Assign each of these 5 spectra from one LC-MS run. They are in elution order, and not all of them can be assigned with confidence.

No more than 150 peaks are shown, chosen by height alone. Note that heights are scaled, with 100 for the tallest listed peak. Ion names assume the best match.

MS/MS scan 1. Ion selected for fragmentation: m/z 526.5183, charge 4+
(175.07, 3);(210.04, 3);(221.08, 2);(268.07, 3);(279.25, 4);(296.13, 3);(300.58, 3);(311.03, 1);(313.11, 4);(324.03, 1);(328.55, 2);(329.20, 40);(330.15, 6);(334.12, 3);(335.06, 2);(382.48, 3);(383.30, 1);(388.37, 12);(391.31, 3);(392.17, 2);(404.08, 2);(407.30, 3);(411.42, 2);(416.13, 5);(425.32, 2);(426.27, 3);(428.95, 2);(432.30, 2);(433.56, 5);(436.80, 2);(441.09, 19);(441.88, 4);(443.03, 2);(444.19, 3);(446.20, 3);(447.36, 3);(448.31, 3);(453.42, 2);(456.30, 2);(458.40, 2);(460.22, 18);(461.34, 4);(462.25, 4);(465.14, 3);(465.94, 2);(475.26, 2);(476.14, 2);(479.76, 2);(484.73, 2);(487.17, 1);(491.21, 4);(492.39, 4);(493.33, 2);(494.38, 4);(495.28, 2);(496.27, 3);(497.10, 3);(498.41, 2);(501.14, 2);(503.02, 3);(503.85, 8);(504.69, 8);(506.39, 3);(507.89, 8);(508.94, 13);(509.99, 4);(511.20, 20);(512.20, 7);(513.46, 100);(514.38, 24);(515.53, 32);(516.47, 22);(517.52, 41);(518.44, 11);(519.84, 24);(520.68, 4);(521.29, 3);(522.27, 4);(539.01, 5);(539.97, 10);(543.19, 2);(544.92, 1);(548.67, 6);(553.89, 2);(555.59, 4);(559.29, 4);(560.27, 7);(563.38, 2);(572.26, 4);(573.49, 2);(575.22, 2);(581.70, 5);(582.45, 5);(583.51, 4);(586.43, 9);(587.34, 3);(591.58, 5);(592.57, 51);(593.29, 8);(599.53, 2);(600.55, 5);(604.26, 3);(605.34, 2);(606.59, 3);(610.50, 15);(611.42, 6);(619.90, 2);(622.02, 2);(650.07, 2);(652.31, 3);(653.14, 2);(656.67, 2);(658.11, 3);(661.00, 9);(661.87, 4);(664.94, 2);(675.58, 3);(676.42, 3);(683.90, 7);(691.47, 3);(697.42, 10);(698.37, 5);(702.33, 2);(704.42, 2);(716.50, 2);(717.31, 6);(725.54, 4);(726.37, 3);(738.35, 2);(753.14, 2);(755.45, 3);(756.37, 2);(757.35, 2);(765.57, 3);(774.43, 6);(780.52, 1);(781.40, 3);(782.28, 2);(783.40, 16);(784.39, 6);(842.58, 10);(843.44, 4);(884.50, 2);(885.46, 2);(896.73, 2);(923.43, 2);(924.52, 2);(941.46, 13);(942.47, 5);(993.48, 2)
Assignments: y9^2 = 513.46, b15^3 = 592.57, y3 = 329.20, y12^3 = 441.09, b3 = 460.22, b6 = 783.40, y11^2 = 610.50, b8 = 941.46, y10^3 = 388.37, b9^2 = 539.97, y12^2 = 661.00, b6 iso1 = 784.39, b8 iso1 = 942.47, b3 iso1 = 461.34, b2 = 313.11, y1 = 175.07, y4 = 444.19
Shortlist:
- [+27.9949]-QRFPPETGHPSLQRDGPR: highly likely, 90%
Elemental formula: C90H139N31O28
Protein's organism: Mus musculus
Precursor neutral mass: 2102.044 Da

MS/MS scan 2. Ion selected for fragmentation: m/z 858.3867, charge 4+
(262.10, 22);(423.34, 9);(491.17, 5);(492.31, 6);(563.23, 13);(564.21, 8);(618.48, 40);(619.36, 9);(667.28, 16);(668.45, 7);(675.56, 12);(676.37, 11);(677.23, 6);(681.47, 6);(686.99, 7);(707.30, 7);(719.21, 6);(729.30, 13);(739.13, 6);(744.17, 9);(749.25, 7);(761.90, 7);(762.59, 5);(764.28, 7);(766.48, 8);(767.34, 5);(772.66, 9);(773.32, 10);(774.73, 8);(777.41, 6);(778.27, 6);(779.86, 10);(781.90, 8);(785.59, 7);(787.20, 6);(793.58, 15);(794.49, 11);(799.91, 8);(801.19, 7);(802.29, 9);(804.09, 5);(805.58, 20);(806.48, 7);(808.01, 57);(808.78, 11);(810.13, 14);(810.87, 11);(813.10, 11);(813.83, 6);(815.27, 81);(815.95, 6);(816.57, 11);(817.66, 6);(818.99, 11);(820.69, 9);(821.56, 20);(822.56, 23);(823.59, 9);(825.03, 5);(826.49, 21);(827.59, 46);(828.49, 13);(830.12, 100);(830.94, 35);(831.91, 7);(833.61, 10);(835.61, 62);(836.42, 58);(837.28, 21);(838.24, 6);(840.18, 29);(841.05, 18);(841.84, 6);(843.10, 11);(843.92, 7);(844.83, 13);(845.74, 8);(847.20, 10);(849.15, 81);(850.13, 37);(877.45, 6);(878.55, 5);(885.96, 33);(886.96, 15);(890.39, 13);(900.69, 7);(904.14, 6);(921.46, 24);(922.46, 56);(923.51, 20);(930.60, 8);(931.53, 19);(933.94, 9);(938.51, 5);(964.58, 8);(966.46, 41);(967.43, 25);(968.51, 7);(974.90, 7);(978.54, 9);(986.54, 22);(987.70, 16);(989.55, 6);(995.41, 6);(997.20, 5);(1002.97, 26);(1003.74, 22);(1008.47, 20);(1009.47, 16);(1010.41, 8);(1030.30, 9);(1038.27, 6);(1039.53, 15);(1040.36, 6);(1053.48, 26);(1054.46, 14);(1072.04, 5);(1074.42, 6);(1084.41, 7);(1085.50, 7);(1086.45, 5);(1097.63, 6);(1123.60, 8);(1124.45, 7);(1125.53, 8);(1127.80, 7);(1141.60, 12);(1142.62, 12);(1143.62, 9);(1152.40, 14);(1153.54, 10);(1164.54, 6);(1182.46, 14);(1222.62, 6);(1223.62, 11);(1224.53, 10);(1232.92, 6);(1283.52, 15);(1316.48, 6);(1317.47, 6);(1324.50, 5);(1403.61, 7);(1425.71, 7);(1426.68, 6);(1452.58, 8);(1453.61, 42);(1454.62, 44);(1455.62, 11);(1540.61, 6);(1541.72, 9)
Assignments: b14^2 = 830.12, y21^3 = 808.01, b16^2 = 922.46, y8 = 966.46, b10^2 = 618.48, y15^2 = 885.96, b26^3 = 1002.97, y9 = 1053.48, y8 iso1 = 967.43, b17^2 = 986.54, b8 = 1008.47, y5 = 667.28, b8 iso1 = 1009.47, y11 = 1283.52, y13^2 = 793.58, y10 = 1182.46, y9 iso1 = 1054.46, y12^2 = 729.30, y3 = 423.34, b13^2 = 772.66, y5 iso1 = 668.45, y19^2 = 1097.63, y10-H2O = 1164.54
Shortlist:
- GDWSRYNEARPPNN[+0.9840]GQKC[+71.0371]TESPSDEDYIK isolated at M+2: more likely than not, 70%
- GDWSRYNEARPPN[+0.9840]NGQKC[+71.0371]TESPSDEDYIK isolated at M+2: less likely, 10%
- GDWSRYN[+0.9840]EARPPNNGQKC[+71.0371]TESPSDEDYIK isolated at M+2: less likely, 5%
Protein's organism: Mus musculus
Precursor neutral mass: 3429.518 Da (M+2 peak)

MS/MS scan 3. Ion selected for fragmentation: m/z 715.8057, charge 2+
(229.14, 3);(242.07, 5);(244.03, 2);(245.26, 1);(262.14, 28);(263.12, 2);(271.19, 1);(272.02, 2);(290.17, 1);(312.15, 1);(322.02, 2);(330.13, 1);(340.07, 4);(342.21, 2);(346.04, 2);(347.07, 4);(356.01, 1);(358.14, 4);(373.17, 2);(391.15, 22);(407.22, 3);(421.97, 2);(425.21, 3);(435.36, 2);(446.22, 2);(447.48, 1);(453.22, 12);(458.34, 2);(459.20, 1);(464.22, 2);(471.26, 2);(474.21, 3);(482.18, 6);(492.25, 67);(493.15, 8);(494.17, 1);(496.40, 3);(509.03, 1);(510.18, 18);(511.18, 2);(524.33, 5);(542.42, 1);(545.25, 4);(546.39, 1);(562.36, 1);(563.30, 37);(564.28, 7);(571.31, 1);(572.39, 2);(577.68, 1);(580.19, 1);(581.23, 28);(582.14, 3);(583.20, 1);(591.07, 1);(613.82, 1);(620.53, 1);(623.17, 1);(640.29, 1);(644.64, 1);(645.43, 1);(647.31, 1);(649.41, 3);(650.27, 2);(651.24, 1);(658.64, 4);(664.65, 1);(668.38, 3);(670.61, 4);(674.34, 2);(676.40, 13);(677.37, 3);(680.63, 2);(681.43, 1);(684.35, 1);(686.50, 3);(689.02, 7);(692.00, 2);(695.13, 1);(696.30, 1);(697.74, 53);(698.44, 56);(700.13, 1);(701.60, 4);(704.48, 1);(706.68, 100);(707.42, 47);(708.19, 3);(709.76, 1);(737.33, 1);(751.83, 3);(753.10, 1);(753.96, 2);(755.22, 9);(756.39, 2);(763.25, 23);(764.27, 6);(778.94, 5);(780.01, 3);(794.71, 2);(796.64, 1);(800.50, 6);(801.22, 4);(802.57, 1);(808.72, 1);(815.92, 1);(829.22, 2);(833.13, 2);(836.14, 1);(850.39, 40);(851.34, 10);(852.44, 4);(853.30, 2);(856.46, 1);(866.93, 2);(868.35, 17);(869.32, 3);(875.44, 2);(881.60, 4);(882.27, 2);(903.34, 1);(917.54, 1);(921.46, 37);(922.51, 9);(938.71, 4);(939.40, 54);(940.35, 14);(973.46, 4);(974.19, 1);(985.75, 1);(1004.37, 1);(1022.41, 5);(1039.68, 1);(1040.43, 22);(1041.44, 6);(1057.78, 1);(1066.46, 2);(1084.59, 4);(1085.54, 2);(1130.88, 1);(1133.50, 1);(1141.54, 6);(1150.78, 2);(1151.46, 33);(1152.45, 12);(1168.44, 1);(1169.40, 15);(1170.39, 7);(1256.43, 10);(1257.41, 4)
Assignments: prec-H2O^2 = 706.68, y4 = 492.25, b8 = 939.40, y7 = 850.39, y5 = 563.30, y8 = 921.46, b10-H2O = 1151.46, y2 or a2 = 262.14, b5 = 581.23, y3 = 391.15, b9 = 1040.43, b4 = 510.18, b7 = 868.35, b10 = 1169.40, b8 iso1 = 940.35, y6 = 676.40, b10-H2O iso1 = 1152.45, y7 iso1 = 851.34, b11 = 1256.43, b6 = 755.22, y8 iso1 = 922.51, y4 iso1 = 493.15, b10 iso1 = 1170.39, y5 iso1 = 564.28, b9 iso1 = 1041.44, a4 = 482.18, y10 = 1141.54, b9-H2O = 1022.41, b3 = 347.07, y5-H2O = 545.25, b11 iso1 = 1257.41, y9 = 1084.59, y4-H2O = 474.21, y6 iso1 = 677.37, b7 iso1 = 869.32, b5 iso1 = 582.14, y3-H2O = 373.17, b6 iso1 = 756.39, y9 iso1 = 1085.54, b4 iso1 = 511.18, y5-H2O iso1 = 546.39
Shortlist:
- [+27.9949]-SC[+71.0371]GYAC[+71.0371]IATESR: about even, 40%
Precursor neutral mass: 1429.597 Da

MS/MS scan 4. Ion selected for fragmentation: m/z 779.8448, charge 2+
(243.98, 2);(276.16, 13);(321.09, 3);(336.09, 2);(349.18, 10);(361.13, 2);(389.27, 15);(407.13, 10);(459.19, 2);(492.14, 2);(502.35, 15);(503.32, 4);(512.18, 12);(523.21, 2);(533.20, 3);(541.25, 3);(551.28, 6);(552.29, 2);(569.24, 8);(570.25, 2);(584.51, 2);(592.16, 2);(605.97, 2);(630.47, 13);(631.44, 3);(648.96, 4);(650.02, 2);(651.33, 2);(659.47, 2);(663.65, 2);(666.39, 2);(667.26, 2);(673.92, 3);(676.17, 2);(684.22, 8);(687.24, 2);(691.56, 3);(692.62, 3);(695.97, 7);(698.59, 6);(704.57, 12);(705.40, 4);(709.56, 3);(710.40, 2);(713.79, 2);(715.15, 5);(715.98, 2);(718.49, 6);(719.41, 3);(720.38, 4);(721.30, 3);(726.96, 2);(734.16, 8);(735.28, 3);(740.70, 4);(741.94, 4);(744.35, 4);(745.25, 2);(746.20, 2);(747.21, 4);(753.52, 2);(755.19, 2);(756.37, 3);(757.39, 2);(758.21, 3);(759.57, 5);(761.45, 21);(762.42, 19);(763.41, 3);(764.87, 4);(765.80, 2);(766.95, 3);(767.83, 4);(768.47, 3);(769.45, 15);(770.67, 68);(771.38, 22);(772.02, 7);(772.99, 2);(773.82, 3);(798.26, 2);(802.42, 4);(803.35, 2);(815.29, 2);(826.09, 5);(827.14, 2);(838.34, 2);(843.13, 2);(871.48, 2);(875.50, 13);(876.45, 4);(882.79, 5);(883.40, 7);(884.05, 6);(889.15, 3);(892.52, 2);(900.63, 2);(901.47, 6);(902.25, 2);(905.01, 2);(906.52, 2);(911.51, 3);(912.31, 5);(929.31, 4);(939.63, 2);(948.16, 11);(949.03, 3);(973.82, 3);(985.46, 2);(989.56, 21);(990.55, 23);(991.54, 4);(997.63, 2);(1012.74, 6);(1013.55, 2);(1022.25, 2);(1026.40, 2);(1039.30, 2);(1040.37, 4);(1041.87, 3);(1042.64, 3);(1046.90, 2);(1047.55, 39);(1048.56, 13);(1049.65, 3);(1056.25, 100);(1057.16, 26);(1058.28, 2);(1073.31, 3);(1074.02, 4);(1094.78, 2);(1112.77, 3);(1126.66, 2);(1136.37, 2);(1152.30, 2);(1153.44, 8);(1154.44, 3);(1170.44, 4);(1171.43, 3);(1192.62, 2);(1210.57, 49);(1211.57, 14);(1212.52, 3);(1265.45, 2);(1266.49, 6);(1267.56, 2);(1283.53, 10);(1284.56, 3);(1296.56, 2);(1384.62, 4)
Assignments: prec-H2O^2 = 770.67, y10 = 1210.57, y9 = 1047.55, y8 = 990.55, y6 = 761.45, y4 = 502.35, y3 = 389.27, y10 iso1 = 1211.57, y7 = 875.50, y2 = 276.16, y9 iso1 = 1048.56, y5 = 630.47, b3 = 512.18, b10 = 1283.53, b2 = 349.18, b5 = 684.22, b4 = 569.24, b9-NH3 = 1153.44, b10-NH3 = 1266.49, b4-H2O = 551.28, b7-NH3 = 912.31, b7 = 929.31, y7 iso1 = 876.45, b9 = 1170.44, y8 iso1 = 991.54, y4 iso1 = 503.32, b8-NH3 = 1040.37, a2 = 321.09, b10 iso1 = 1284.56, y5 iso1 = 631.44, b9-NH3 iso1 = 1154.44, b9 iso1 = 1171.43, a4 = 541.25, b4 iso1 = 570.25, b10-NH3 iso1 = 1267.56, b4-H2O iso1 = 552.29
Shortlist:
- C[+71.0371]C[+71.0371]YGDNMQLITR: highly likely, 90%
Protein's organism: Mus musculus
Precursor neutral mass: 1557.675 Da

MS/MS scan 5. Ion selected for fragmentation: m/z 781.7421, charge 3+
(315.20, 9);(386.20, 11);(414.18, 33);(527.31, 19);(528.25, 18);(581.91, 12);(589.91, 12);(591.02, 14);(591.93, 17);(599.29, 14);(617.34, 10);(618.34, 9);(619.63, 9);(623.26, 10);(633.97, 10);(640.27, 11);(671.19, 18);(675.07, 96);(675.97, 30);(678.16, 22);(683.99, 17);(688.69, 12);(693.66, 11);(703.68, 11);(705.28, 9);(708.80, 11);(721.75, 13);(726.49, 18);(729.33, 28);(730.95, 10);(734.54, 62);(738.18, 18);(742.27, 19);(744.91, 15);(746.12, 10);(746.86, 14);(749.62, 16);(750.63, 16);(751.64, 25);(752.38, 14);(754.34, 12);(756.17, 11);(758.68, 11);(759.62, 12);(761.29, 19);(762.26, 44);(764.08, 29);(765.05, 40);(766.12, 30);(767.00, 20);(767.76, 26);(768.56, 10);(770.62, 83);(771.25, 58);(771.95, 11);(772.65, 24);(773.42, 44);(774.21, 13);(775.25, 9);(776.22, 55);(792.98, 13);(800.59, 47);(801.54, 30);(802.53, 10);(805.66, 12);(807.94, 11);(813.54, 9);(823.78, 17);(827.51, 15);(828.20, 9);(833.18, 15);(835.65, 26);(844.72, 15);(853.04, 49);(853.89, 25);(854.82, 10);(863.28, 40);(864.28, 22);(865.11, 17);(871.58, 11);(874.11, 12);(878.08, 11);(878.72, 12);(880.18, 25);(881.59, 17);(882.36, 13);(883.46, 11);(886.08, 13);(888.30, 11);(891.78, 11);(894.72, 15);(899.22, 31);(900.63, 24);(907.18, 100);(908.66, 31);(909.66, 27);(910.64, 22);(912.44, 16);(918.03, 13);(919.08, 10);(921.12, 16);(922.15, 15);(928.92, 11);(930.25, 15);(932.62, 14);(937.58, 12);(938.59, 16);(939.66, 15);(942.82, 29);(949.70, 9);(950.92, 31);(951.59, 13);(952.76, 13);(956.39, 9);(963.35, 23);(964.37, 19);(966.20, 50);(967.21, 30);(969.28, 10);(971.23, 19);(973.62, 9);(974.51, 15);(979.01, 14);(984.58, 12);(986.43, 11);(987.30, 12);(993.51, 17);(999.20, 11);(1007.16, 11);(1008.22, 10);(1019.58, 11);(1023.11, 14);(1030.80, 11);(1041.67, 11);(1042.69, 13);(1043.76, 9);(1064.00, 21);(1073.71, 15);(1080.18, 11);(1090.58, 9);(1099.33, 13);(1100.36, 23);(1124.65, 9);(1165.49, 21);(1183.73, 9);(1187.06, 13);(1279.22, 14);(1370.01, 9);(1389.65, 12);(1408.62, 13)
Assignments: nothing assigned
Shortlist: unidentified
Precursor neutral mass: 2342.204 Da

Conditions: organism=Mus musculus. Purity check of recombinant His-tagged mouse ISM1 (isthmin 1) protein by LC-MS, counting spectra and unique peptides. A single run of the purified protein. Recombinant His-tagged mouse ISM1 protein, purified; LC-MS on an Agilent 6220 time-of-flight instrument. Conditions of this sample: material: purified recombinant protein (ISM1-His); genotype: recombinant His-tagged Ism1; method: LC-MS, 6220 time-of-flight. Digestion: trypsin. Fragmented using CID. Fragment m/z values are accurate only to about 0.5.